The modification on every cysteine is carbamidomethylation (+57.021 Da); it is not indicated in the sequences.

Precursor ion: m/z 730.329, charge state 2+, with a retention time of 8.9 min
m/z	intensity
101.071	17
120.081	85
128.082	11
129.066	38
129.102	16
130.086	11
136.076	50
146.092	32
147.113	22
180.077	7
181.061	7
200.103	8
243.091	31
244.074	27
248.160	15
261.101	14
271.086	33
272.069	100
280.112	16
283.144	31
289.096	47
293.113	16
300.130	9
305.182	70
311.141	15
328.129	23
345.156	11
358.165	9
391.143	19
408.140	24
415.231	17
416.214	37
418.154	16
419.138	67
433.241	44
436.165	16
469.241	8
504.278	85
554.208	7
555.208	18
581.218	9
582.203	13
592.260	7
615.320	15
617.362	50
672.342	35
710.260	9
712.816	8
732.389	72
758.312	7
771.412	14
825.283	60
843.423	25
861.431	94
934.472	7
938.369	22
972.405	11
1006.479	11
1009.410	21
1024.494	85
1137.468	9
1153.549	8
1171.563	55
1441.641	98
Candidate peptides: {"QCFYEDIAQGTK": 0.99}
Mods: only the fixed ones | Calculated mass: 1458.6449 Da | Cleavages seen: 10 of 11 | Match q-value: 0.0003 | Precursor neutral mass: 1458.643 Da | Order not shown by the fragments: Q1-C2
Fragment ions: y1 147.113; y2 248.160; y3 305.182; y4 433.241; y5 504.278; y6 617.362; y7 732.389; y8 861.431; y9 1024.494; y10 1171.563; b2 289.096; b3 436.165; y1-H2O 129.102; y1-NH3 130.086; y4-H2O 415.231; y4-NH3 416.214; y8-H2O 843.423; y9-H2O 1006.479; y10-H2O 1153.549; b2-H2O 271.086; b2-NH3 272.069; b3-H2O 418.154; b3-NH3 419.138; b4-H2O 581.218; b4-NH3 582.203; b5-H2O 710.260; b6-H2O 825.283; b7-H2O 938.369; b8-H2O 1009.410; b9-H2O 1137.468; a1 101.071; a2 261.101; int(AQ) 200.103; int(FY-CO) 283.144; int(YE) 293.113; int(FY) 311.141; int(YED) 408.140; int(FYED) 555.208; immonium F 120.081; immonium Y 136.076
Probably mixed in: NEHVDYVDVGGAYVGPTQNR [z=3] - y5 615.320; y6 672.342; b6 758.312; y7 771.412; y8 934.472; b8 972.405

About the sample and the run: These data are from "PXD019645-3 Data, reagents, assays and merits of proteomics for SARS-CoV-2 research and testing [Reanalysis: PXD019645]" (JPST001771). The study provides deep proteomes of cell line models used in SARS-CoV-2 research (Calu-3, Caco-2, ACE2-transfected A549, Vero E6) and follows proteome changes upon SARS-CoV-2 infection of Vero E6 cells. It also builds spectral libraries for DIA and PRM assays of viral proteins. The sample: material: cells. Protease used: trypsin. Acquisition was done on Orbitrap Fusion Lumos.